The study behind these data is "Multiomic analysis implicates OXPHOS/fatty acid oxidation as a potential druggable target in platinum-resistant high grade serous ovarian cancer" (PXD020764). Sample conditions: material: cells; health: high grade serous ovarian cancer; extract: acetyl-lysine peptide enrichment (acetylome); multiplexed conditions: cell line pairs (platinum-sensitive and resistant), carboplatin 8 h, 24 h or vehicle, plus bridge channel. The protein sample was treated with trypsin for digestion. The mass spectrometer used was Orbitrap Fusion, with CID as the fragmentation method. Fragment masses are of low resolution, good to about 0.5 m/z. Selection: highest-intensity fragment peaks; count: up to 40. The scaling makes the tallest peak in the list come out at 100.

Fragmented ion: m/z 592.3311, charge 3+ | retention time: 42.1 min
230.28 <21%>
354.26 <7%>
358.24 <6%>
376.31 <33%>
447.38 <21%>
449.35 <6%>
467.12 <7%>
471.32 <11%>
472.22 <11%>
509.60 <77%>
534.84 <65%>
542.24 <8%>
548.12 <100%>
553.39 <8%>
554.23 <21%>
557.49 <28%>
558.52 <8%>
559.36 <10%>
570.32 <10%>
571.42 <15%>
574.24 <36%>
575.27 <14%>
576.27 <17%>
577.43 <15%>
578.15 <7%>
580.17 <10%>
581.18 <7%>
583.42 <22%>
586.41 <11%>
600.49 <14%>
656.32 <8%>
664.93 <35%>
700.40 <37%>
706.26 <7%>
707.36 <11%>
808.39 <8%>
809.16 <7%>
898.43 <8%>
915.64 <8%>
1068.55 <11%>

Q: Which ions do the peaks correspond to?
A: y1 (376.31), y2 (447.38), y3 (576.27), y4 (707.36), y4²⁺ (354.26), y7²⁺ (553.39), b3 (542.24), b6 (898.43), b7 (1068.55), b7²⁺ (534.84), b8²⁺ (600.49), b9²⁺ (664.93), b10²⁺ (700.40), y3-NH3 (559.36), prec-H2O³⁺ (586.41)

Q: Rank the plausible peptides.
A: [TMT6plex]-QPSQEVK[Acetyl]MEAK[TMT6plex], confident, 99%

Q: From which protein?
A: Histone acetyltransferase p300 (EP300, Q09472), residues 971 to 981.

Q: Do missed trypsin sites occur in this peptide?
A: There are none.

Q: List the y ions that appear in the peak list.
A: y1, y2, y3, y4 and y7.

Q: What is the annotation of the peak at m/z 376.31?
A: That's y1 at m/z 376.31, in other words the last residue (K), charge 1+.